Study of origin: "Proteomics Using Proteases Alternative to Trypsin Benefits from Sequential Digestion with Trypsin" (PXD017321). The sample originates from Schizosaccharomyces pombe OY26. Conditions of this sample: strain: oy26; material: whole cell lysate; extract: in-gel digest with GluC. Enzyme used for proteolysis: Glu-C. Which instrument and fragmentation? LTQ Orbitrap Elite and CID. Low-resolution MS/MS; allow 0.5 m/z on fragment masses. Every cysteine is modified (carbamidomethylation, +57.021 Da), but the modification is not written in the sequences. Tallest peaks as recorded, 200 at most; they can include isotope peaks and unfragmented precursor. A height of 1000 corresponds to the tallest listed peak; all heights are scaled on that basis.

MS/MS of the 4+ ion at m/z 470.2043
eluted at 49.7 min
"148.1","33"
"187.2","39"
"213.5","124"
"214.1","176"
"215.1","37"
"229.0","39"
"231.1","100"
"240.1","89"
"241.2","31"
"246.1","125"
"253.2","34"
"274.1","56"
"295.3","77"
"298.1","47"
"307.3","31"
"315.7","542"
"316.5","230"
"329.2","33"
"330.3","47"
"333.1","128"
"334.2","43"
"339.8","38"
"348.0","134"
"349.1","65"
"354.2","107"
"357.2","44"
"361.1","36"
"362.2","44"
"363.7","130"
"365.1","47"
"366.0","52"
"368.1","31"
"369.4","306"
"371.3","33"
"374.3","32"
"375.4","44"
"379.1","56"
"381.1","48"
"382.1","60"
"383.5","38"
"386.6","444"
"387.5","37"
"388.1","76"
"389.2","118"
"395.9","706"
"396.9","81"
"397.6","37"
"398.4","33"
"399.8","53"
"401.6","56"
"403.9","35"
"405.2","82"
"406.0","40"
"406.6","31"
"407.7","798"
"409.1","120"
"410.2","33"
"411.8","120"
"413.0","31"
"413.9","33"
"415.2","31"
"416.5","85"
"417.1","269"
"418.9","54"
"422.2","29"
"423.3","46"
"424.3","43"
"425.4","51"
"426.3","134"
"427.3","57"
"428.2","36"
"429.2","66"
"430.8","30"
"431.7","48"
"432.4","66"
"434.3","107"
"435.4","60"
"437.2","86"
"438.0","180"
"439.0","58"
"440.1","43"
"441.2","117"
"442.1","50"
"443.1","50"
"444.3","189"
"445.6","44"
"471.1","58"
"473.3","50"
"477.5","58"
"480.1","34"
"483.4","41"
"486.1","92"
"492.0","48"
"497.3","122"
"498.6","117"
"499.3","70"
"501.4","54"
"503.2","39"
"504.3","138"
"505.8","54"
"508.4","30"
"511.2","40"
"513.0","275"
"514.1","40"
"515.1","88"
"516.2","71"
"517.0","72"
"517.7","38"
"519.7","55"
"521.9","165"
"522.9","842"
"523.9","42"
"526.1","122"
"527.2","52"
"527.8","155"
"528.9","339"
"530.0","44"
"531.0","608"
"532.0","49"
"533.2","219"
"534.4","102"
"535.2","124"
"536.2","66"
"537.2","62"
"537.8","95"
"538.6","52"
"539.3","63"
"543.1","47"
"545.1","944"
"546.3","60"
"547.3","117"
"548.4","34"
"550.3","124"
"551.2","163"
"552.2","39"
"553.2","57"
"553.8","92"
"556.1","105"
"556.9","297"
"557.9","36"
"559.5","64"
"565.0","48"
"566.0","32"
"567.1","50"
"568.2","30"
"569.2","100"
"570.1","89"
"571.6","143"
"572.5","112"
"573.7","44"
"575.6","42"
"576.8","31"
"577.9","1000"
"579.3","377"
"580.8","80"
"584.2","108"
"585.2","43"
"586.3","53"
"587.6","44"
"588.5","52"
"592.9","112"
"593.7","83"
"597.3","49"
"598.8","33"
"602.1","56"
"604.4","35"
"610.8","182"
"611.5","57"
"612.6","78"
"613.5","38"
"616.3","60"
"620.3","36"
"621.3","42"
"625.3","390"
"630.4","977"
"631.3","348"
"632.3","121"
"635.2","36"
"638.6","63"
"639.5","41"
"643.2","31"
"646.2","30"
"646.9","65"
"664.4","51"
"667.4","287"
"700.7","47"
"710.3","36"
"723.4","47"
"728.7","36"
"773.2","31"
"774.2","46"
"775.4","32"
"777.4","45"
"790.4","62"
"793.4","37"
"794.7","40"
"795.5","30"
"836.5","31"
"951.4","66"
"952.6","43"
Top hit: FM[Oxidation]QYHIDHCPAEKGE (confident)
Chemical formula: C81H116N22O26S2
Calculated mass: 1876.7873 Da
Protein's organism: Schizosaccharomyces pombe
Measured neutral mass: 1876.788 Da
Residues whose order the peaks leave open: F1-M2, Q3-Y4, H5-I6, A11-E12, K13-E15
Identified fragments: 315.7: y6++ | 333.1: y3+ | 395.9: y7++ | 405.2: b3-H2O+ | 521.9: y9++ | 528.9: y13+++ | 533.2: y5+ | 534.4: y5+ 13C | 545.1: b8++ | 569.2: b4-NH3+ or y10-H2O++ | 577.9: y14+++ or b14+++ | 586.3: b4+ | 630.4: y6+ | 631.3: y6+ 13C | 790.4: y7+ | 836.5: b6+ | 951.4: b7+ | 952.6: b7+ 13C